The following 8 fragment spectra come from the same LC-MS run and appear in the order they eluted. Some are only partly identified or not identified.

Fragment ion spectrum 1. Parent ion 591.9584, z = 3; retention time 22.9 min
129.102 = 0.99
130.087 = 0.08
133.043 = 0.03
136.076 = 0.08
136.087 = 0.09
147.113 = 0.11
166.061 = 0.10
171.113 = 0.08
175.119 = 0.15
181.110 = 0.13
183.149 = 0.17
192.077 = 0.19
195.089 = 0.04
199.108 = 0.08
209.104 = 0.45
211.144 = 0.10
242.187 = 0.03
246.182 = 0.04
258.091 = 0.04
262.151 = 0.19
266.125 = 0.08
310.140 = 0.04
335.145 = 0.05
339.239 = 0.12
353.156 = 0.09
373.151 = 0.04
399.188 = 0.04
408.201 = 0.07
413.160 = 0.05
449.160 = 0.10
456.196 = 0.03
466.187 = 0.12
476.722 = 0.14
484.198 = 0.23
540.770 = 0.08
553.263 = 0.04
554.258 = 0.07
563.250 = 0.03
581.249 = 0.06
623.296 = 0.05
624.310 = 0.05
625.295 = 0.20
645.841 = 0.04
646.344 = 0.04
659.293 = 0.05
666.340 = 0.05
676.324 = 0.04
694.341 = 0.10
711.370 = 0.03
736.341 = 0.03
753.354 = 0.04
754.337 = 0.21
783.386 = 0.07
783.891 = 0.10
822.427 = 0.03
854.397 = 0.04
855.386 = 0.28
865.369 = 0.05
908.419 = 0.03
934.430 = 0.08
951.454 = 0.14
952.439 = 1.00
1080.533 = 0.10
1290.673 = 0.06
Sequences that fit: {"AHGSMPIKPTEAYQ[Deamidated]SR": "near certain"}
Formula: C76H120N22O25S
Calculated monoisotopic mass: 1772.8516 Da
Neutral mass: 1772.853 Da
Matched peaks:
136.076: Y immonium
171.113: int PT-CO
175.119: y1
181.110: a2
183.149: int PI-CO
195.089: int HG
199.108: int PT
209.104: b2
211.144: int PI
242.187: int IK
262.151: y2
266.125: b3
335.145: b4-H2O
339.239: int PIK
353.156: b4
373.151: int GSMP
399.188: int PTEA
413.160: int HGSM
466.187: b5-H2O
476.722: y8++
484.198: b5
540.770: y9++
554.258: y4
581.249: b6
625.295: y5
645.841: y11++
646.344: y11++ M+1
666.340: a7
676.324: b7-H2O
694.341: b7
754.337: y6
783.386: y14++
783.891: y14++ M+1
822.427: b8
855.386: y7
934.430: y8-H2O
952.439: y8
1080.533: y9
1290.673: y11

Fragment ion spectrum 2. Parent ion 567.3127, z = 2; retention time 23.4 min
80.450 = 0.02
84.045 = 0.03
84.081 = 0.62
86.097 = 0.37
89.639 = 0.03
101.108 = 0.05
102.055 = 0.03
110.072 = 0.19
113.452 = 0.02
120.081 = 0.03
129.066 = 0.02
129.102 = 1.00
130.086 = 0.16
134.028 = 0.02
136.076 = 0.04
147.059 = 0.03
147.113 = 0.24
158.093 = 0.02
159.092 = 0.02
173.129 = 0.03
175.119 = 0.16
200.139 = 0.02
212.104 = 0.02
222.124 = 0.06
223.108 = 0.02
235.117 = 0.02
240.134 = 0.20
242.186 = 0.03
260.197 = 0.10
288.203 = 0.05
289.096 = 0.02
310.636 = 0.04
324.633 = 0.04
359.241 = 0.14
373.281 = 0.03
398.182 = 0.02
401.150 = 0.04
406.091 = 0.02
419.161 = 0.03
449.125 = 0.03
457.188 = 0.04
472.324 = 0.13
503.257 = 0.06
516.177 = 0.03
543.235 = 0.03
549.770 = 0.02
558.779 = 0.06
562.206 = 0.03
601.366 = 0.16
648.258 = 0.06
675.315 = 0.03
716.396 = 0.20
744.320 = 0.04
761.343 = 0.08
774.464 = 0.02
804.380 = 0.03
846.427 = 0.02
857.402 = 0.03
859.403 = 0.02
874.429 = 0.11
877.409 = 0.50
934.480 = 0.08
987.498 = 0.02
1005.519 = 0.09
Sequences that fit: {"KAC[Carbamidomethyl]NC[Propionamide]LLLK": "likely"}
Neutral mass: 1132.611 Da
Matched peaks:
84.081: K-NH3 immonium
86.097: L/I immonium
101.108: a1
129.102: y1-H2O
130.086: y1-NH3
147.113: y1
200.139: b2
242.186: y2-H2O
260.197: y2
324.633: b5++
373.281: y3
449.125: int C[Carbamidomethyl]NC[Propionamide]
457.188: b4-NH3
648.258: b5
744.320: b6-NH3
761.343: b6
846.427: a7
857.402: b7-NH3
874.429: b7
934.480: y7
1005.519: y8

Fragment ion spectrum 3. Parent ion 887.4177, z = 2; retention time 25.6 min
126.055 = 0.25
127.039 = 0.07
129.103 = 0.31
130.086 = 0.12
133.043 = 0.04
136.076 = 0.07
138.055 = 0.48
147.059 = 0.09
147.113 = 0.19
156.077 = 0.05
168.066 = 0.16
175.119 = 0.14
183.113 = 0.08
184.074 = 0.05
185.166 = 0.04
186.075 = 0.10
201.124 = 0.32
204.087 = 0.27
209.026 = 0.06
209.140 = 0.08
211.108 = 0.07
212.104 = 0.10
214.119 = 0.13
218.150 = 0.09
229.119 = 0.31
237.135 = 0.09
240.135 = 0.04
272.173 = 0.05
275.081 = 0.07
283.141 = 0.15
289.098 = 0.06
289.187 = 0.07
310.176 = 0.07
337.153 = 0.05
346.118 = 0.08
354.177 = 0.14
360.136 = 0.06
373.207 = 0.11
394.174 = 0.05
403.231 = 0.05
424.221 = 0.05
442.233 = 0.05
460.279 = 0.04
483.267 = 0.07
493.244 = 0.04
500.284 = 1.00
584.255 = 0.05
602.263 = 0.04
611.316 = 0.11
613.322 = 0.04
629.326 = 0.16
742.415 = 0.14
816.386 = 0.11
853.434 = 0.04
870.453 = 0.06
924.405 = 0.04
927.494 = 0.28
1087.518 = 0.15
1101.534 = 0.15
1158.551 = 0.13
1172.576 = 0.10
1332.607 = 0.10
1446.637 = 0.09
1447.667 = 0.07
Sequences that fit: {"EVVNC[Carbamidomethyl]AC[Propionamide]GQLEPNAAK": "very likely"}
Formula: C72H120N22O26S2
Calculated monoisotopic mass: 1772.8186 Da
Neutral mass: 1772.821 Da
Matched peaks:
129.103: y1-H2O
130.086: y1-NH3
133.043: C(cam) immonium
147.113: y1
201.124: a2
211.108: b2-H2O
212.104: int PN
214.119: int VN
218.150: y2
229.119: b2
275.081: int NC[Carbamidomethyl]
283.141: int PNA
289.187: y3
310.176: b3-H2O
346.118: int NC[Carbamidomethyl]A
354.177: int PNAA
360.136: int C[Propionamide]GQ
403.231: y4
424.221: b4-H2O
442.233: b4
500.284: y5
584.255: b5-H2O
602.263: b5
611.316: y6-H2O
629.326: y6
742.415: y7
853.434: y8-NH3
927.494: y9
1101.534: y10
1172.576: y11
1332.607: y12
1446.637: y13

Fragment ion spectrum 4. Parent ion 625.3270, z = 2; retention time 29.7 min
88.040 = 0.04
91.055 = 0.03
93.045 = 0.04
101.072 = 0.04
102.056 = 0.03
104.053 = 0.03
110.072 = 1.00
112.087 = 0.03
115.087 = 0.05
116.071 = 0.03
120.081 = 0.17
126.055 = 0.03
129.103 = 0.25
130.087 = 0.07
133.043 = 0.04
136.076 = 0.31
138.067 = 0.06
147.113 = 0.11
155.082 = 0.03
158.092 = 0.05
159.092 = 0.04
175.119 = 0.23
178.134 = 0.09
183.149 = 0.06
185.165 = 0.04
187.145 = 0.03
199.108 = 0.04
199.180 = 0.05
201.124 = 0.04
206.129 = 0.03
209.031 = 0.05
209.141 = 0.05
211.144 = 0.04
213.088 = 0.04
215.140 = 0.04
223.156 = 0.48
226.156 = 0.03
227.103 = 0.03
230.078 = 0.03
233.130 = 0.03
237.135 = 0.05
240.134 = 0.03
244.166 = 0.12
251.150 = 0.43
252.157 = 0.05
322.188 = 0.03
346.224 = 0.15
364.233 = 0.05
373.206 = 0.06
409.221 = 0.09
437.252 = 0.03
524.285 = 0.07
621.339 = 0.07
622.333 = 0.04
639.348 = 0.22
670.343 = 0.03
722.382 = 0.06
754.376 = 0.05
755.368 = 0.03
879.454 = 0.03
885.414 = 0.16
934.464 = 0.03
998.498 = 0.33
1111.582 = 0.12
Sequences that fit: {"HLIMDYSLTR with an M+1 precursor": "near certain"}
Formula: C55H89N15O16S
Calculated monoisotopic mass: 1247.6332 Da
Neutral mass: 1248.639 Da (M+1 peak)
Matched peaks:
88.040: D immonium
104.053: M immonium
110.072: H immonium
112.087: R-NH3 immonium
136.076: Y immonium
158.092: y1-NH3
175.119: y1
187.145: int LT-CO
201.124: int SL
215.140: int LT
223.156: a2
251.150: b2
346.224: b3-H2O
364.233: b3
621.339: y5-H2O
639.348: y5
754.376: y6
885.414: y7
998.498: y8
1111.582: y9

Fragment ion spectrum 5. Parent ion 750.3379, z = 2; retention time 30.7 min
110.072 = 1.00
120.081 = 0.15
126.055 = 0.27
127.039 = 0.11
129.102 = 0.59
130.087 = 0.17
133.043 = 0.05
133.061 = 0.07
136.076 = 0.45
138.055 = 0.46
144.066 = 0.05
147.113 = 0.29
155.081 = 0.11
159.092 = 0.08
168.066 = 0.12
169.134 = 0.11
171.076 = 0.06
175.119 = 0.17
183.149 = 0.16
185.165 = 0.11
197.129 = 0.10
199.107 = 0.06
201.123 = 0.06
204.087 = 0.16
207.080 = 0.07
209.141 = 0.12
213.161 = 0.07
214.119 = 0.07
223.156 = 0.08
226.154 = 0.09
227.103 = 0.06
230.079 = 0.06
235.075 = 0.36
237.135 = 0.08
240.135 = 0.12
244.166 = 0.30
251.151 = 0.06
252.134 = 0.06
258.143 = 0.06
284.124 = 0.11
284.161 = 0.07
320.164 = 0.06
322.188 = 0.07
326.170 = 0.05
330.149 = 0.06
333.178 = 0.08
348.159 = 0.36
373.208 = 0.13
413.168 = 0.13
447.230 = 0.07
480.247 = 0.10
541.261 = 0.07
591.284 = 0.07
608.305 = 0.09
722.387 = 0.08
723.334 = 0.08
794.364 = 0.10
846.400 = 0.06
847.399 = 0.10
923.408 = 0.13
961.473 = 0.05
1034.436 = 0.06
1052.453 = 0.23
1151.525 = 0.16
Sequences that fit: {"M[Oxidation]SLVEEADQFGEK with an M+1 precursor": "near certain"}
Formula: C63H99N15O25S
Calculated monoisotopic mass: 1497.6657 Da
Neutral mass: 1498.661 Da (M+1 peak)
Matched peaks:
120.081: F immonium
129.102: y1-H2O
130.087: y1-NH3
147.113: y1
171.076: b2-CH4SO
207.080: a2
235.075: b2
258.143: y2-H2O
284.161: b3-CH4SO
320.164: a3
330.149: b3-H2O
333.178: y3
348.159: b3
447.230: b4
480.247: y4
591.284: y5-NH3
608.305: y5
723.334: y6
794.364: y7
923.408: y8
1034.436: y9-H2O
1052.453: y9
1151.525: y10

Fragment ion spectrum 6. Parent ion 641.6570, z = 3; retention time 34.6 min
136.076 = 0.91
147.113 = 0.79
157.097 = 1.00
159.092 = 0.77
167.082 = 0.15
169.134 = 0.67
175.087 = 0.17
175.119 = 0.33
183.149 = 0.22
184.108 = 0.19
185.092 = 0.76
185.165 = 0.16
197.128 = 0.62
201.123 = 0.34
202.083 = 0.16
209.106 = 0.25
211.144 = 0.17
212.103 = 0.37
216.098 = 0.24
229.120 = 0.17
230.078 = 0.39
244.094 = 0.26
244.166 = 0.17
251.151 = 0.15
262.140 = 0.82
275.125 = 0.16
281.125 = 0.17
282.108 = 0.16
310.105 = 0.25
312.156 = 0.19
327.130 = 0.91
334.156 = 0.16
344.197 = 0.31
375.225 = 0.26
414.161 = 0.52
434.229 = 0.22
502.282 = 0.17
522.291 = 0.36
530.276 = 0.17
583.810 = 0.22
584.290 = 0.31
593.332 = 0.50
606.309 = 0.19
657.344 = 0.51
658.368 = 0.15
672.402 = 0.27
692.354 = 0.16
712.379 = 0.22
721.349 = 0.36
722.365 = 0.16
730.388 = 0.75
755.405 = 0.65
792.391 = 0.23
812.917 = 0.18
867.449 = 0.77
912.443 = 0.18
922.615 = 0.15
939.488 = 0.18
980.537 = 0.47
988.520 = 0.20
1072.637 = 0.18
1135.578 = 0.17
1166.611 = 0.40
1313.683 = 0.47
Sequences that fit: {"SPNDPVFWLHHAFIDK": "near certain"}
Formula: C92H127N23O23
Calculated monoisotopic mass: 1921.9475 Da
From protein: Tyrosinase copper-binding domain-containing protein (M513_03173, A0A085N949)
Residues: 337-352
Neutral mass: 1921.949 Da
Matched peaks:
147.113: y1
157.097: a2
159.092: W immonium
167.082: b2-H2O
169.134: int PV-CO
184.108: int PN-CO
185.092: b2
197.128: int PV
201.123: int ID-CO
202.083: int ND-CO
209.106: int HA
212.103: int PN
229.120: int ID
230.078: int ND
251.151: int LH
262.140: y2
275.125: int HH
281.125: b3-H2O
282.108: b3-NH3
312.156: int DPV
327.130: int PND
334.156: int FW
344.197: int PVF
375.225: y3
414.161: b4
434.229: y7++
522.291: y4
530.276: int PVFW
583.810: y9++
593.332: y5
657.344: y10++
712.379: y6-H2O
730.388: y6
755.405: y12++
812.917: y13++
867.449: y7
980.537: y8
1166.611: y9
1313.683: y10

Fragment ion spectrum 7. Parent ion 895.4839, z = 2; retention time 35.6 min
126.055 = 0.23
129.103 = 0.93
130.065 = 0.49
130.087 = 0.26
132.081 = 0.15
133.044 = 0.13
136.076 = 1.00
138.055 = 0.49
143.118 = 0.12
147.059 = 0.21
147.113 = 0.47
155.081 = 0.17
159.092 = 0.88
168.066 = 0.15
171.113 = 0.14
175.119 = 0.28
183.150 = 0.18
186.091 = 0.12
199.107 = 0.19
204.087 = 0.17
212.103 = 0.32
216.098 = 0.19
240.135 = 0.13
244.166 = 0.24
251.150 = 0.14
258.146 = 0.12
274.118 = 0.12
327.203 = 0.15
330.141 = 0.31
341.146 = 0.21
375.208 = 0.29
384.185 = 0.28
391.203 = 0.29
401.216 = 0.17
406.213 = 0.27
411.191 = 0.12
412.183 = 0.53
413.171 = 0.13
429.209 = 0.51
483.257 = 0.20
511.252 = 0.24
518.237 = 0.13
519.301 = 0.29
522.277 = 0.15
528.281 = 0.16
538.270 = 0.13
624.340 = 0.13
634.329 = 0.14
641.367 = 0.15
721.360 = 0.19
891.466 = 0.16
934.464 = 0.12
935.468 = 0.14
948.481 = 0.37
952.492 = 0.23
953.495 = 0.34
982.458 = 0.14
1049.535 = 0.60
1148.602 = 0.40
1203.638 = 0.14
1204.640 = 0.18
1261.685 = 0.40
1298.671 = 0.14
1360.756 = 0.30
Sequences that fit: {"SGANVVLVTGGLSDLC[Carbamidomethyl]VK with an M+1 precursor": "near certain"}
Formula: C76H133N21O26S
Calculated monoisotopic mass: 1787.9451 Da
Neutral mass: 1788.953 Da (M+1 peak)
Matched peaks:
129.103: y1-H2O
130.087: y1-NH3
133.044: C(cam) immonium
147.113: y1
216.098: b3
240.135: int VTG-H2O
258.146: int VTG
330.141: b4
401.216: a5
406.213: y3
412.183: b5-NH3
429.209: b5
511.252: b6-NH3
519.301: y4
528.281: b6
624.340: b7-NH3
634.329: y5
641.367: b7
721.360: y6
891.466: y8
948.481: y9
1049.535: y10
1148.602: y11
1261.685: y12
1360.756: y13

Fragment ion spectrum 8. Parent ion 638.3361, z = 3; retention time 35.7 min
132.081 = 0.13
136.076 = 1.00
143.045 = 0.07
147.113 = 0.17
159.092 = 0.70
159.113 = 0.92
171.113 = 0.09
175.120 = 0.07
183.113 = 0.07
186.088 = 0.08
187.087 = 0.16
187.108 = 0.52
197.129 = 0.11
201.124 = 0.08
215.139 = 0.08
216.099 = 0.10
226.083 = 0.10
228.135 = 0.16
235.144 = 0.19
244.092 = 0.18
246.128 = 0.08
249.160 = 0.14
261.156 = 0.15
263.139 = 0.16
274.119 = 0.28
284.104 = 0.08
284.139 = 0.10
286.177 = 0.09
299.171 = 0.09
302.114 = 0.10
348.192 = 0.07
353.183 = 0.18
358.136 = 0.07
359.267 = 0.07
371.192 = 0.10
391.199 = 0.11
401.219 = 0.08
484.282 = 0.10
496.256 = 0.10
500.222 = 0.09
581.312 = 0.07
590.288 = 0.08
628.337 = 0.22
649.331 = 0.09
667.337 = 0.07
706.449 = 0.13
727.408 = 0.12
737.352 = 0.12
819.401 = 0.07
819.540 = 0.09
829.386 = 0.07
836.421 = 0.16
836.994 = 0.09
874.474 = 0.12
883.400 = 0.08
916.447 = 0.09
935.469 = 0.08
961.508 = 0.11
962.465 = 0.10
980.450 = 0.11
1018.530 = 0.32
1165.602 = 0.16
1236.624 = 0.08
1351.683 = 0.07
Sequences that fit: {"SVVYLNAFGSFVGSHSLK with an M+1 precursor": "very likely", "SVVYLN[Deamidated]AFGSFVGSHSLK": "long shot"}
Deamidation and a 13C precursor both add about 1 Da.
Formula: C89H134N22O25
Calculated monoisotopic mass: 1910.9890 Da
From protein: thioredoxin-disulfide reductase (NADPH) (M513_10488, A0A085LUI7)
Residues: 843-860
Neutral mass: 1911.986 Da (M+1 peak)
Matched peaks (top candidate):
136.076: Y immonium
147.113: y1
159.113: a2
183.113: int SL-H2O
186.088: int NA
187.108: b2
201.124: int SL
228.135: int LN
235.144: int VY-CO
263.139: int VY
286.177: b3
299.171: int LNA
391.199: int YLN
484.282: y4
628.337: y6
667.337: y13-NH3++
727.408: y7
874.474: y8
961.508: y9
1018.530: y10
1165.602: y11
1236.624: y12

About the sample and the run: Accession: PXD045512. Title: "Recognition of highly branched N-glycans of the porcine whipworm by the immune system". In terms of species, the sample is from Trichuris suis. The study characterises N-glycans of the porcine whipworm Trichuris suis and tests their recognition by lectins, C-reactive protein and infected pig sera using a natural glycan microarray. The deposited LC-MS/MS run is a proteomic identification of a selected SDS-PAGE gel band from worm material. Proteins were proteolysed with trypsin. Instrument for these spectra: Q Exactive.